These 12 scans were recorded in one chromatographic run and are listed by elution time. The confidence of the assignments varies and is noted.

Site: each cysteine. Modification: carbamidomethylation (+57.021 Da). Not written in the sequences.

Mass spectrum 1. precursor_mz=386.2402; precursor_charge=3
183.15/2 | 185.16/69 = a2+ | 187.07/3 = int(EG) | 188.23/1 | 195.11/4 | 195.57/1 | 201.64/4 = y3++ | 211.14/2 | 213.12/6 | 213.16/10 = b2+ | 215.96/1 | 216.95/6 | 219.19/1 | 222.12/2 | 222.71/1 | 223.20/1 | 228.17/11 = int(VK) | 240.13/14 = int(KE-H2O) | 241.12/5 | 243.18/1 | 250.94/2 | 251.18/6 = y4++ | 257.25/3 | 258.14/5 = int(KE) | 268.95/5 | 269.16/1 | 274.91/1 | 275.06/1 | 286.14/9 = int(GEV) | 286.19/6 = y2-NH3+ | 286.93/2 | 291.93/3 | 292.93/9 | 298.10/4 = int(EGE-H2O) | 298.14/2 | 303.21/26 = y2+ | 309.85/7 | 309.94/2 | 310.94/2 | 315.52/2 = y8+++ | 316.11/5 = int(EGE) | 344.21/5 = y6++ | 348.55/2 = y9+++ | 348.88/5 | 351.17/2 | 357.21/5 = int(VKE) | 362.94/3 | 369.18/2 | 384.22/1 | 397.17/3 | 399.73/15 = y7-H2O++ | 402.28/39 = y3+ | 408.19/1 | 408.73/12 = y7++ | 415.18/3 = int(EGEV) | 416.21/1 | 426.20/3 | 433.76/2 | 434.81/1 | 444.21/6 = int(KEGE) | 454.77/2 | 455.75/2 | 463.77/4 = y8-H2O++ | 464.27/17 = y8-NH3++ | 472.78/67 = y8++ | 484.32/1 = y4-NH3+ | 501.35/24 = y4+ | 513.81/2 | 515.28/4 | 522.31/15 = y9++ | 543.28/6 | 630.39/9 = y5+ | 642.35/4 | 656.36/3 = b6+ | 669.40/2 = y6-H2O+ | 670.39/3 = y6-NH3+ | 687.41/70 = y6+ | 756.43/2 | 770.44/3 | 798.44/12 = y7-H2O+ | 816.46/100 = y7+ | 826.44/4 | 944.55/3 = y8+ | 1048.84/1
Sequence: LVKEGEVVKR
Posterior probability: 0.99
Next best: none
Precursor mass error: +1.0 ppm
Share of listed intensity explained: 82%
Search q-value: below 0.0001
Species: Chaetomium thermophilum

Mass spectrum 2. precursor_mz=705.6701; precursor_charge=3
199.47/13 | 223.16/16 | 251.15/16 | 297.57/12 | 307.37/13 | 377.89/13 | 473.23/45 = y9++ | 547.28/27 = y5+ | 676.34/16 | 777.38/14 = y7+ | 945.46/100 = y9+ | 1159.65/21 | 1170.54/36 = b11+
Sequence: ADSRPVENETAPAETPSTSR
Posterior probability: 0.60
Next best: something else (0.40)

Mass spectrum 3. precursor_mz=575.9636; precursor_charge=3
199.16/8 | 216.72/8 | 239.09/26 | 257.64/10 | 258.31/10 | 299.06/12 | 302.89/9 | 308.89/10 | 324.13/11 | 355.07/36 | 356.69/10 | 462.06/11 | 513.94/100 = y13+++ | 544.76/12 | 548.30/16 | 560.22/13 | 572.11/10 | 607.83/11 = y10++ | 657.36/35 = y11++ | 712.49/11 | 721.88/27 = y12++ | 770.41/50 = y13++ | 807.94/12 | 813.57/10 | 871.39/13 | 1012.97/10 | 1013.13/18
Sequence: ADPEVDEKAEIPTRR
Posterior probability: 0.90
Next best: none
Precursor mass error: -0.2 ppm
Share of listed intensity explained: 44%
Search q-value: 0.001
Species: Chaetomium thermophilum

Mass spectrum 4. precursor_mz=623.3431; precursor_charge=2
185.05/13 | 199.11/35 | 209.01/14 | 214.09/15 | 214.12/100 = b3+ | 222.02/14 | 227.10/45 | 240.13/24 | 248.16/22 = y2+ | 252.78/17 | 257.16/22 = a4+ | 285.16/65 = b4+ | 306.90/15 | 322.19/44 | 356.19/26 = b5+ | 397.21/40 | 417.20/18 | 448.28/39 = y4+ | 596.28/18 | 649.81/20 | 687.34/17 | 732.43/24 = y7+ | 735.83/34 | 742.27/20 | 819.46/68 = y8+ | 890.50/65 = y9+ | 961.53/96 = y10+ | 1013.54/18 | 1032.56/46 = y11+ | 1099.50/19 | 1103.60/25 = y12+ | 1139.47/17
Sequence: AAAAAASNAVSITK
Posterior probability: 0.99
Next best: none
Precursor mass error: -0.7 ppm
Share of listed intensity explained: 57%
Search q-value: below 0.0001
Species: Chaetomium thermophilum

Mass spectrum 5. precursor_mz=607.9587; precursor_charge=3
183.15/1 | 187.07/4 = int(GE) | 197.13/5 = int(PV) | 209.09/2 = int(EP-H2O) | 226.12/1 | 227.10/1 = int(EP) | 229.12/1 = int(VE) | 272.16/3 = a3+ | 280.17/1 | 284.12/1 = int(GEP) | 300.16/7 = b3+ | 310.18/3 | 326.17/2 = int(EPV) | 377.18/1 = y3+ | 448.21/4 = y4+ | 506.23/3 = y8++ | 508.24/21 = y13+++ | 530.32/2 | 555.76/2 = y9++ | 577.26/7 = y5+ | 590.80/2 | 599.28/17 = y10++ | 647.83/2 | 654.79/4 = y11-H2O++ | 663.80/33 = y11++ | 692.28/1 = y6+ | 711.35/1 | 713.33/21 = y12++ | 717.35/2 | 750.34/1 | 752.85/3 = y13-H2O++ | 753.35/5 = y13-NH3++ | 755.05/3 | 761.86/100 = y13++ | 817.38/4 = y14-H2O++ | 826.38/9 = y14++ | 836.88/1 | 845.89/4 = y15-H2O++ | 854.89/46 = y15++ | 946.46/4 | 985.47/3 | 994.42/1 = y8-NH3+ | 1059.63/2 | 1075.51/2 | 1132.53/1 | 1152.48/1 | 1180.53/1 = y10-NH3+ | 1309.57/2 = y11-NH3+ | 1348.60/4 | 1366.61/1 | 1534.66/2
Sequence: LGEPVESVRYDEASDR
Posterior probability: 0.99
Next best: none
Precursor mass error: +0.1 ppm
Share of listed intensity explained: 88%
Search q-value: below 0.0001
Species: Chaetomium thermophilum

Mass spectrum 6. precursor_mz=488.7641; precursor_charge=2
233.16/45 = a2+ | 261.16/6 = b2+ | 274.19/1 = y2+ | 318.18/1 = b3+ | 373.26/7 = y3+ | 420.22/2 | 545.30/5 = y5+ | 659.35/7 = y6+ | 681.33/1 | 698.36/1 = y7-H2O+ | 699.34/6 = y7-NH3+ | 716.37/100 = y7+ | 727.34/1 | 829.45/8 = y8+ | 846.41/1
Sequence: FIGNGDVVR
Posterior probability: 0.99
Next best: none
Precursor mass error: -0.1 ppm
Share of listed intensity explained: 97%
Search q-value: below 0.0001
Species: Chaetomium thermophilum

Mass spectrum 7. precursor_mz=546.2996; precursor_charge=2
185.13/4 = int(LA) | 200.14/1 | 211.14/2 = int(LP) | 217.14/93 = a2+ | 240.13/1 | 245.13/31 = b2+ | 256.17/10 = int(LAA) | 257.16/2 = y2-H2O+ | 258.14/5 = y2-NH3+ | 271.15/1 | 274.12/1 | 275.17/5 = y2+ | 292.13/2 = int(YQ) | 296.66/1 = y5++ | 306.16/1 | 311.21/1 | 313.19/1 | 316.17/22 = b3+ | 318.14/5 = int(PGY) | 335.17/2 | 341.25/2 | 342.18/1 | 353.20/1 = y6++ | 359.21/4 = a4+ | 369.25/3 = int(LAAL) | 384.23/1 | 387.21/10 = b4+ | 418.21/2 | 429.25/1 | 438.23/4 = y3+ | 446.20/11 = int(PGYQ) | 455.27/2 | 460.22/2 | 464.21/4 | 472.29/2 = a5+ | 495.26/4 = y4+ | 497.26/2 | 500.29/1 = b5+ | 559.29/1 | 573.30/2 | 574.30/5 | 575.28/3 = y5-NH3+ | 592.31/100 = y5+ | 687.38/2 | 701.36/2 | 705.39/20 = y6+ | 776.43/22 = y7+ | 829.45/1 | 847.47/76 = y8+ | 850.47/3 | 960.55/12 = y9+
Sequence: MLAALPGYQK
Posterior probability: 0.99
Next best: none
Precursor mass error: +0.1 ppm
Share of listed intensity explained: 91%
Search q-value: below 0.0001
Species: Chaetomium thermophilum

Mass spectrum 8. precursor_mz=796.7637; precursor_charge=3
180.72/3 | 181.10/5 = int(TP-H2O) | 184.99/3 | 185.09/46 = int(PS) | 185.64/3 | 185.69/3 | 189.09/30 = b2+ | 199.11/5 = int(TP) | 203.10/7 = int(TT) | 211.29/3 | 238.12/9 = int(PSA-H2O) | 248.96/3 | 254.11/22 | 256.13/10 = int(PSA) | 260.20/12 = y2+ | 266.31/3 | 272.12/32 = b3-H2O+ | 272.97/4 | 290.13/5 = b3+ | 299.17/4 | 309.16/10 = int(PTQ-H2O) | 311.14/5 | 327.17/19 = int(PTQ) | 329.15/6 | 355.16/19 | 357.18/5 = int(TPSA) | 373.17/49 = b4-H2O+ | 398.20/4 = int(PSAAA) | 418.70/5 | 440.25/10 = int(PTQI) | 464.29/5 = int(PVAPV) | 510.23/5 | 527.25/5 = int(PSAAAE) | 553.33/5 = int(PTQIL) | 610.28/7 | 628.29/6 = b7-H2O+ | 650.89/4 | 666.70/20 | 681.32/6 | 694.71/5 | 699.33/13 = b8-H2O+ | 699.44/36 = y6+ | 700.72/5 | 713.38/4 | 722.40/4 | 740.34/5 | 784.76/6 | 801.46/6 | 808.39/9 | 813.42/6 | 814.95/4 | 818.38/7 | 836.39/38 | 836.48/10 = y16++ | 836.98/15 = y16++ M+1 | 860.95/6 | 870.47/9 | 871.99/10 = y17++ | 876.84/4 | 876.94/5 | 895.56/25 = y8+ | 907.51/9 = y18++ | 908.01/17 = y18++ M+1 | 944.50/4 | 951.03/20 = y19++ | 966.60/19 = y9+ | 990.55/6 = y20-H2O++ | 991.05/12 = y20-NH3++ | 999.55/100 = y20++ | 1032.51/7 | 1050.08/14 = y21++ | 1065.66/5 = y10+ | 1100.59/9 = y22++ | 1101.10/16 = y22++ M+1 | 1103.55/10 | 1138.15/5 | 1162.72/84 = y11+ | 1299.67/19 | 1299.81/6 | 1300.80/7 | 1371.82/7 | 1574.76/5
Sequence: TSTTPSAAAETAHPVAPVPTQILK
Posterior probability: 0.99
Next best: none
Precursor mass error: -0.2 ppm
Share of listed intensity explained: 68%
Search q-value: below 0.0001
Species: Chaetomium thermophilum

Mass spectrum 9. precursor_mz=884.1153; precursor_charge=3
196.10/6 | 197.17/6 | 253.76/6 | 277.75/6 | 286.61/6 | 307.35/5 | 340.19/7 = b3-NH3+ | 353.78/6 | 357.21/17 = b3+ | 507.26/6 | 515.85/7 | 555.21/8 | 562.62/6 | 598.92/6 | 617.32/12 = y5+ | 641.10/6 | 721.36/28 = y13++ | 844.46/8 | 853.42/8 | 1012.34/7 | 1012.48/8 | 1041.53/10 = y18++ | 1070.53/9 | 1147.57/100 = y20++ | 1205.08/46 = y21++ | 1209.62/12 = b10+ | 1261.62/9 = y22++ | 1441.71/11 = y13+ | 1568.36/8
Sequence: KIDPDENRLQPPTTAEIDELAER
Posterior probability: 0.90
Next best: none
Precursor mass error: -0.2 ppm
Share of listed intensity explained: 66%
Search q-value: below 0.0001
Species: Chaetomium thermophilum

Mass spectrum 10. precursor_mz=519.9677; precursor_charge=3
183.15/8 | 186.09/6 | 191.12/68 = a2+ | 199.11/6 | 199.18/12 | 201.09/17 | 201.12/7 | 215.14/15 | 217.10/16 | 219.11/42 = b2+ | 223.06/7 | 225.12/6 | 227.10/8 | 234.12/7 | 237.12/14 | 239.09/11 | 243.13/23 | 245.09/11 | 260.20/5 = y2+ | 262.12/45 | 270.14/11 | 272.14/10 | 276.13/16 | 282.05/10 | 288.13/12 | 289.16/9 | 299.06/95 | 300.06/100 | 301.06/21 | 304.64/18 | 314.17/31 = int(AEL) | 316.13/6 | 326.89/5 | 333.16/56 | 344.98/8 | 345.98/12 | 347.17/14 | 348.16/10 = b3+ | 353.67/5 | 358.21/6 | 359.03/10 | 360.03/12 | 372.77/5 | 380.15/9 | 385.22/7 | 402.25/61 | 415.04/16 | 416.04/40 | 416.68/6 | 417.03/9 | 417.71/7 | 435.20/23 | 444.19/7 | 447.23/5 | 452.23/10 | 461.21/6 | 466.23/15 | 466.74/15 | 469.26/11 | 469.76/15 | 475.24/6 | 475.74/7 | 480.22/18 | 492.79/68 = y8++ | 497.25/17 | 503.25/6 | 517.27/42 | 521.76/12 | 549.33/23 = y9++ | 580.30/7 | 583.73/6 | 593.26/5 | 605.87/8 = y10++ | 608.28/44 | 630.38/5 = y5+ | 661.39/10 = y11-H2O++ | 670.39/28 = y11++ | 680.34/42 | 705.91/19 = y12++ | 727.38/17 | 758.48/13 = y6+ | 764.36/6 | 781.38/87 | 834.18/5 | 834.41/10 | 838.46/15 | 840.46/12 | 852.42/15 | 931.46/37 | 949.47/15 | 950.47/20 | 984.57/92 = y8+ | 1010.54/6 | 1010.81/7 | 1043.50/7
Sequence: FAELLPEKIEQIK
Posterior probability: 0.99
Next best: none
Precursor mass error: -0.1 ppm
Share of listed intensity explained: 23%
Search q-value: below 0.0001
Species: Chaetomium thermophilum

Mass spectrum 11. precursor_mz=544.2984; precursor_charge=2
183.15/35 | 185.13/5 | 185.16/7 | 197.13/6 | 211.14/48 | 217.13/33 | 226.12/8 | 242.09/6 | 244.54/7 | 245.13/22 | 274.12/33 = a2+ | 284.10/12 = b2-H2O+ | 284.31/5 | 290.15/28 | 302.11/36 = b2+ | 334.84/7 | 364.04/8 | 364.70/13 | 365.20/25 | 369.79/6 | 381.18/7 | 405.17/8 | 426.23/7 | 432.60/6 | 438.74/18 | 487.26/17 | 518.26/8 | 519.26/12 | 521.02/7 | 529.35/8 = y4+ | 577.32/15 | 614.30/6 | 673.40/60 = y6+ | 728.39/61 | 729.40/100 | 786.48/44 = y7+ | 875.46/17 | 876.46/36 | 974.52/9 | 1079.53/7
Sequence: DWIGSQILR
Posterior probability: 0.90
Next best: none
Precursor mass error: +0.0 ppm
Share of listed intensity explained: 24%
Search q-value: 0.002
Species: Chaetomium thermophilum

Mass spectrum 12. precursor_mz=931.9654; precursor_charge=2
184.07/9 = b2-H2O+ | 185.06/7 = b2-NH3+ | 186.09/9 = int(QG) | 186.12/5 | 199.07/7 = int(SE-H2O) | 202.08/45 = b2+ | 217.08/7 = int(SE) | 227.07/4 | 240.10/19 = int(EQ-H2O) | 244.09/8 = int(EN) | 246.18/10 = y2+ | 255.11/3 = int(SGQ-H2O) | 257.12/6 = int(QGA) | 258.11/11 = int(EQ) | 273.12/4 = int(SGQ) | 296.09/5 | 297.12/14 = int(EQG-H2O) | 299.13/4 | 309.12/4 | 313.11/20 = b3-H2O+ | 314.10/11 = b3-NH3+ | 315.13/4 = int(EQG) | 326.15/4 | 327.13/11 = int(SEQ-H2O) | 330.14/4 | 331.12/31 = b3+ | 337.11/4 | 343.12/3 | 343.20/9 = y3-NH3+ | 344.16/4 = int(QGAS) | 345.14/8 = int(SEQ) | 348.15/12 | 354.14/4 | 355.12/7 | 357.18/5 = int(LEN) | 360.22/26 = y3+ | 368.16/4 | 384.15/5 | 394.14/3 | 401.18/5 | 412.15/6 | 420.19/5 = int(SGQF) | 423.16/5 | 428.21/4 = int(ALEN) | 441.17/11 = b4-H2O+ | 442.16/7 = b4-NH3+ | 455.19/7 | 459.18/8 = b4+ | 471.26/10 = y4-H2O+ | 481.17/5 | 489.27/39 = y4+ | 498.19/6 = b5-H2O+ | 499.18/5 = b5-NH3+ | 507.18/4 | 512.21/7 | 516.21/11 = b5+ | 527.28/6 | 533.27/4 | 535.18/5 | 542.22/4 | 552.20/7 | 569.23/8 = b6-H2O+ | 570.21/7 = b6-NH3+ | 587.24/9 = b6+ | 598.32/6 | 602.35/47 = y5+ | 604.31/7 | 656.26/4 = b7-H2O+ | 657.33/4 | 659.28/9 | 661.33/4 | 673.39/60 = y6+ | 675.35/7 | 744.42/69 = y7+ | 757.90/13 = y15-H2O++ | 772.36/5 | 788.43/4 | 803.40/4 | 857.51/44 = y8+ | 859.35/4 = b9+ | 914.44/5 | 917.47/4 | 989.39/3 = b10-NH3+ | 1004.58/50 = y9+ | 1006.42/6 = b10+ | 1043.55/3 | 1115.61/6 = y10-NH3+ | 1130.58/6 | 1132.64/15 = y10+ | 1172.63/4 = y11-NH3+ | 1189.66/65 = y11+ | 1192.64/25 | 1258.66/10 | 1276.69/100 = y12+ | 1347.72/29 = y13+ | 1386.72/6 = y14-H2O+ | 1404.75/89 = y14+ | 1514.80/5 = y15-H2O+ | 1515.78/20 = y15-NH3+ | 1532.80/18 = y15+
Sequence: NSEQGASGQFLAALENVK
Posterior probability: 0.99
Next best: none
Precursor mass error: -0.4 ppm
Share of listed intensity explained: 82%
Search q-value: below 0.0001
Species: Chaetomium thermophilum

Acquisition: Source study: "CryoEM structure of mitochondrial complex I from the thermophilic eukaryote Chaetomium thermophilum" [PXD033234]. The specimen is from Thermochaetoides thermophila. Mitochondrial complex I was purified from the thermophilic fungus Chaetomium thermophilum for a cryo-EM structure study. A single proteomic run checks the protein composition of the purified complex. Sample conditions: material: purified mitochondrial complex I. Proteolysis: trypsin. The fragmentation method was HCD, and the measurements were made on Orbitrap Fusion Lumos.